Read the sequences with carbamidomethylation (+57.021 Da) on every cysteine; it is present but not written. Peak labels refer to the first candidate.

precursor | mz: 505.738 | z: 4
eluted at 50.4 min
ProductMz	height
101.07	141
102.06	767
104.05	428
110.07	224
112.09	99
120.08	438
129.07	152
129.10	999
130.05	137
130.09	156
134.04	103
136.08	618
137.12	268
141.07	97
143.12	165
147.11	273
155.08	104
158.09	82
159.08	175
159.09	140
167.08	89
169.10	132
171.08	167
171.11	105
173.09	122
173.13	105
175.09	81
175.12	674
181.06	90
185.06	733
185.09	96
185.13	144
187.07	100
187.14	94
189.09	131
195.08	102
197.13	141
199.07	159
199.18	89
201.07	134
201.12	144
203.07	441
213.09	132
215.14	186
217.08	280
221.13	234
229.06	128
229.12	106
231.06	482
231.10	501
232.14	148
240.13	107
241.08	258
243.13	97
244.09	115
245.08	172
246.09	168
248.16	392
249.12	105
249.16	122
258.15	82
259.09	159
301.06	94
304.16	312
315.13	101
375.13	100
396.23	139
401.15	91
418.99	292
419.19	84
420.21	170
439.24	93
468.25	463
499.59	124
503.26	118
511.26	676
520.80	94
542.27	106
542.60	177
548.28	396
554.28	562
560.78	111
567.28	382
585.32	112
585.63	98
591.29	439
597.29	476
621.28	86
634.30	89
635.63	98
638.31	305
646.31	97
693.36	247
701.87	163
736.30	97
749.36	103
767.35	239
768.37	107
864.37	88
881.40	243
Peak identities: 175.12 -> y1+ +R, 304.16 -> y2+ +E, 396.23 -> y9+++, 439.24 -> y10+++ +E, 701.87 -> y11++ +S, 468.25 -> y11+++, 511.26 -> y12+++ +E, 554.28 -> y13+++ +E, 597.29 -> y14+++ +E, 635.63 -> y15+++ +D, 231.06 -> b2+ +DD, 158.09 -> y1-NH3+, 520.80 -> y8-NH3++, 585.32 -> y9-NH3++, 693.36 -> y11-NH3++, 203.07 -> a2+, 102.06 -> E immonium, 112.09 -> R-NH3 immonium
Peptide call: DDEEESEEAKRLREER (confidence 0.99)
Mods: none
Calculated mass: 2018.9141 Da
Bonds covered: 9 of 15
Protein's organism: Homo sapiens
Neutral mass: 2018.923 Da
Order not fixed by the main ion series: E8-E14

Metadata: The biological source of the sample is Homo sapiens. Conditions of this sample: material: breast tumour tissue (FFPE) spiked with super-SILAC mix. Fragmentation by HCD.